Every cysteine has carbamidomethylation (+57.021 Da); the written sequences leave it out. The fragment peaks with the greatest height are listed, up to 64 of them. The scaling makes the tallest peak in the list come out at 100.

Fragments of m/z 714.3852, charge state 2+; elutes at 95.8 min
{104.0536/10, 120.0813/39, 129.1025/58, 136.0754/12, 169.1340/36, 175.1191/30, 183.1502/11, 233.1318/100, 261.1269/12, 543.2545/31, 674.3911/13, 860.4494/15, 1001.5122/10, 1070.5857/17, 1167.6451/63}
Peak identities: 175.12: y1 +R | 674.39: y6 | 860.45: y8 +AD | 1070.59: y10 +PL | 1167.65: y11 +P | 261.13: b2 +M(ox)I | 233.13: a2 | 104.05: imm(M)
Potential peptides:
#1 M(ox)IPPLADLLDSAR: 0.90
Chemical formula: C62H106N16O20S; Calculated monoisotopic mass: 1426.7490 Da; Mass error: +4.8 ppm; Share of listed intensity explained: 57%; Bonds covered: 5 of 12; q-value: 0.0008; Neutral mass: 1426.756 Da

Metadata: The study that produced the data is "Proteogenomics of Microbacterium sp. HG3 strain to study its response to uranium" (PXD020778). Species of origin: Microbacterium sp. Sample details: strain: HG3. The proteins were cleaved with trypsin. The measurements were made on Q Exactive HF.